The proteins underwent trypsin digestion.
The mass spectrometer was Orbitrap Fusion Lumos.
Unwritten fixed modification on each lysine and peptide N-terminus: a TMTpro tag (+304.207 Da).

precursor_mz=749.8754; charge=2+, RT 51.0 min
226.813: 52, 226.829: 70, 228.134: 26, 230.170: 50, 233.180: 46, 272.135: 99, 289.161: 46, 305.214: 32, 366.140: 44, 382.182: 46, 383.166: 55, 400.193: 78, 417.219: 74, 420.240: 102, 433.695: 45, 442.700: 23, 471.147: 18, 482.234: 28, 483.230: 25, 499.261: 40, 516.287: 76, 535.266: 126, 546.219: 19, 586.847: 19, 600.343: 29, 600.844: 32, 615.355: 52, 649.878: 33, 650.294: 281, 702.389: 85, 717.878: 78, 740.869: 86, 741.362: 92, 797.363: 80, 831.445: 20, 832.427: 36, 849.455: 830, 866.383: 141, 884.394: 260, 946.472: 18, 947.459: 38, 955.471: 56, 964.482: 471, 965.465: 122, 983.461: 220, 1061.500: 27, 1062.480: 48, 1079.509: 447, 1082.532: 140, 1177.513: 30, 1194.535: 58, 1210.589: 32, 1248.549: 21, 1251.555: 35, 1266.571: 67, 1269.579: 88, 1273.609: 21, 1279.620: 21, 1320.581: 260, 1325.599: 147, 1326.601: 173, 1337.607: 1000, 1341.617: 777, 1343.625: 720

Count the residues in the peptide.
10 residues long.

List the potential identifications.
DDDFSVVQNR - near certain, 99%

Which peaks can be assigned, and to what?
y2+ = 289.16; y3+ = 417.22; y4+ = 516.29; y5+ = 615.36; y6+ = 702.39; y7+ = 849.46; y8+ = 964.48; y9+ = 1079.51; b1+ = 420.24; b2+ = 535.27; b3+ = 650.29; b4+ = 797.36; b5+ = 884.39; b6+ = 983.46; b7+ = 1082.53; b8+ = 1210.59; y2-NH3+ = 272.14; y3-NH3+ = 400.19; y4-NH3+ = 499.26; y7-H2O+ = 831.45; y7-NH3+ = 832.43; y8-H2O+ = 946.47; y8-NH3+ = 947.46; y9-H2O+ = 1061.50; y9-NH3+ = 1062.48; b5-H2O+ = 866.38; a6+ = 955.47; parent-H2O++ = 740.87; parent-NH3++ = 741.36; internal-VQ = 228.13; cleaved tag = 305.21

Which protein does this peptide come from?
Outer membrane protein beta-barrel domain-containing protein (Bd1475, Q6MMZ4), residues 48 to 57.

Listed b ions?
b1, b2, b3, b4, b5, b6, b7 and b8.

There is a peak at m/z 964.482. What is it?
m/z 964.482 is assigned as y8+, that is, the last 8 residues (DFSVVQNR), charge 1+.

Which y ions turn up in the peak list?
y2, y3, y4, y5, y6, y7, y8 and y9.